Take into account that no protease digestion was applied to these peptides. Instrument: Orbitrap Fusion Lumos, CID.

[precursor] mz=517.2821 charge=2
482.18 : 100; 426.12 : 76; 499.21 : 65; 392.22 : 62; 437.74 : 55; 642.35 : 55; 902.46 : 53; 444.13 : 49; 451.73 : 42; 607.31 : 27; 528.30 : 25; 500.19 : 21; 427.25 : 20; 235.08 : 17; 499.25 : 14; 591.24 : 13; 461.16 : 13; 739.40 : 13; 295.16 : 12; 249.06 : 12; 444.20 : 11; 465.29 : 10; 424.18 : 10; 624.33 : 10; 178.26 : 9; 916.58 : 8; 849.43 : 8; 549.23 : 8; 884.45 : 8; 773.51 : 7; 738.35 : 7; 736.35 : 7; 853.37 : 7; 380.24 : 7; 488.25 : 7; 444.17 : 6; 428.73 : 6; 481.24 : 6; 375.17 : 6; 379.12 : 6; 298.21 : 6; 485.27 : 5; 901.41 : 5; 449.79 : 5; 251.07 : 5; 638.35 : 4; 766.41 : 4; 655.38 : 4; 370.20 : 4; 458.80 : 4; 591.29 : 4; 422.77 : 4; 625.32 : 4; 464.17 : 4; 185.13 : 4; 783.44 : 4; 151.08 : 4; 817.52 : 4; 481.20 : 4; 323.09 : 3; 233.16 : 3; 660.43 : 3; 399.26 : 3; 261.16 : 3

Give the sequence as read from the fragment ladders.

The precursor, m/z 517.2821 with charge state 2+, has neutral mass 1032.550 Da.

y series | from C-terminus | start H2O + H+ (19.018):
y2 295.16: +276.14 = a gap, perhaps L/I + Y
y3 392.22: +97.06 = P
y5 607.31: +215.09 = a gap, perhaps N + T, or Q + S
y6 736.35: +129.04 = E
y7 849.43: +113.08 = L/I
Taking the last y ion from MH+ leaves 184.13 = a gap, perhaps A + L/I

The b-ion series, read from the N-terminus, with a start of 1.007 (one proton):
b2 185.13: +184.12 = a gap, perhaps A + L/I
b3 298.21: +113.08 = L/I
b4 427.25: +129.04 = E
b5 528.30: +101.05 = T
b6 642.35: +114.05 = N
b7 739.40: +97.05 = P
b8 902.46: +163.06 = Y
Remaining mass between the last b ion and MH+ - H2O: 113.09 = L/I

Putting the steps together: {184.12}LETNPYL. This is not a full sequence. L stands for leucine or isoleucine, which have the same mass.

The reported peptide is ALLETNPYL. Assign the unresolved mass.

184.12 Da is AL, whose residues add up to 184.121.
Calculated mass 1032.549 Da; observed 1032.550 Da.

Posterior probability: 99%
Fragment ions:
- b2+, 185.13
- y2+, 295.16
- b3+, 298.21
- NPY internal, 375.17
- y3+, 392.22
- a4+, 399.26
- b4+, 427.25
- y4-H2O+, 488.25
- b5+, 528.30
- y5+, 607.31
- b6-H2O+, 624.33
- b6-NH3+, 625.32
- b6+, 642.35
- y6+, 736.35
- b7+, 739.40
- y7+, 849.43
- b8-H2O+, 884.45
- b8+, 902.46